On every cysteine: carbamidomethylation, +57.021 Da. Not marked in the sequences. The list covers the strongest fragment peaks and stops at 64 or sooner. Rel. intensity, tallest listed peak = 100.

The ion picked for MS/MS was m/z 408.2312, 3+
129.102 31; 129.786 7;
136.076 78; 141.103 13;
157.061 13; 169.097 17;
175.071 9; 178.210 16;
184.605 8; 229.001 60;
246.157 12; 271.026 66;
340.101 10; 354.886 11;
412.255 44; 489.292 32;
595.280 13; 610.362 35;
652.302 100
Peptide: SSAPAAKPTPPAK, probability 90%
Mass error: +0.0 ppm | Share of listed intensity explained: 29% | Bonds covered: 4 of 12 | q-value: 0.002 | Organism: Trichoplusia ni
Assignments: 129.102 y1-H2O, 157.061 b2-H2O, 175.071 b2, 412.255 y4, 489.292 y10^2+, 610.362 y6

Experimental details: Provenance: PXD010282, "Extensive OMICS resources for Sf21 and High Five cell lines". The study covers Spodoptera frugiperda and Trichoplusia ni. Sample conditions: strain: High Five; material: cells; extract: tryptic peptides, high pH reversed-phase prefractionated; method: MaxQuant Andromeda peak list, HCD FTMS. The peptides result from digestion with trypsin. The software merged each recognised isotope cluster into one peak at charge 1.